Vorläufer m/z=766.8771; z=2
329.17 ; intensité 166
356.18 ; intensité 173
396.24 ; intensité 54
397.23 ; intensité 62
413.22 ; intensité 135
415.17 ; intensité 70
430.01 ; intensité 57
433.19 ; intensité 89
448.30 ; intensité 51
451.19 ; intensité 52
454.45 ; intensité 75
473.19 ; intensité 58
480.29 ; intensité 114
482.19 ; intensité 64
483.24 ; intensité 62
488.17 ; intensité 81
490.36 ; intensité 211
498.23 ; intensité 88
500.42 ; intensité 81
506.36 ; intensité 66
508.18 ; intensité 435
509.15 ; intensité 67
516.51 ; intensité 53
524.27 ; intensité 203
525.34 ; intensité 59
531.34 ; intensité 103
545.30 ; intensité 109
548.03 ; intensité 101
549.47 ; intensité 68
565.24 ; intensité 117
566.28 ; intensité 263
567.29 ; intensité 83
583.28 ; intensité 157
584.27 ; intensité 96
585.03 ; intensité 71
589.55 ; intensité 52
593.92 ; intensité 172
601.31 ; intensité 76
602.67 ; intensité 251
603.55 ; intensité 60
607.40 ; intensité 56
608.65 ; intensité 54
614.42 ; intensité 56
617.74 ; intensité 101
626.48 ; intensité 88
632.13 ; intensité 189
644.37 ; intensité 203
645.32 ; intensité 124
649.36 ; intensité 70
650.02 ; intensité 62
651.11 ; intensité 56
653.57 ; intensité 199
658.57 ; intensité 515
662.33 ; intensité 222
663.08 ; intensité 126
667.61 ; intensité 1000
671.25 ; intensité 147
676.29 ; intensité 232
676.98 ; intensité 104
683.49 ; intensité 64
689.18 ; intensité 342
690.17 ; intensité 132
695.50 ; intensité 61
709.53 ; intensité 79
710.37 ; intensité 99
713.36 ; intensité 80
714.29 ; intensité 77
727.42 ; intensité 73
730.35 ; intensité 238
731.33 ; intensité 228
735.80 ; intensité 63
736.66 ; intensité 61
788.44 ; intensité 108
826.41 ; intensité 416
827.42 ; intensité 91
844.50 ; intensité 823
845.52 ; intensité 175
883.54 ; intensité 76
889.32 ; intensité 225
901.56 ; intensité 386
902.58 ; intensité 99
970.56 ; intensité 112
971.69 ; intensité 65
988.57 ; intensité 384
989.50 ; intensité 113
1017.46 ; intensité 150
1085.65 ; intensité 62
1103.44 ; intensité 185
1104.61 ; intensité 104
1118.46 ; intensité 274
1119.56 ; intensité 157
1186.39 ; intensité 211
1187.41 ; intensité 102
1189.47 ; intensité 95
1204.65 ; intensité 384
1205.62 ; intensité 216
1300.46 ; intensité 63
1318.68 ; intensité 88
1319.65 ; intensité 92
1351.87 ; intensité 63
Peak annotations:
ion	m/z
b8	844.50
b8-H2O	826.41
b9	901.56
b10	988.57
b12	1204.65
y6	689.18
y10	1118.46
y8	889.32
b12 M+1	1205.62
b6	644.37
y5	632.13
b11	1103.44
b8 M+1	845.52
y2	329.17
y10 M+1	1119.56
y9	1017.46
y6-H2O	671.25
y6 M+1	690.17
b10 M+1	989.50
b10-H2O	970.56
y4	545.30
y7	788.44
b11 M+1	1104.61
b9 M+1	902.58
y13^2	710.37
y11	1189.47
b5-H2O	498.23
y12	1318.68
a5	488.17
b9-H2O	883.54
b7-H2O	727.42
b4	415.17
b10-H2O M+1	971.69
y12-H2O	1300.46
b11-H2O	1085.65
b4-H2O	397.23
y3	430.01
Candidate: ITEATKTVGSDTFY
Confidence: high
Close rivals: -
Mods: none
Molecular formula: C68H105N15O25
Precursor error: -0.6 ppm
Cleavages seen: 12 of 13
Source protein: Kininogen-1 (KNG1, P01042)
Residues: 59-72
Peptide ends: one end was not made by the enzyme

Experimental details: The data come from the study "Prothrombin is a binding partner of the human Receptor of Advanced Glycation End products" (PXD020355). Sample: Homo sapiens. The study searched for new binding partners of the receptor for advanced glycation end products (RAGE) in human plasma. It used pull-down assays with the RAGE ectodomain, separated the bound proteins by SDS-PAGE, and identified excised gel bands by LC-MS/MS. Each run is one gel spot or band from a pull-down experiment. The sample: material: plasma; extract: pull-down eluate, SDS-PAGE gel band, trypsin and chymotrypsin in-gel digest; fraction: gel spot 36. The proteins were cleaved with trypsin. MS2 spectra: CID, acquired on LTQ Orbitrap. Fragment m/z values are accurate only to about 0.5.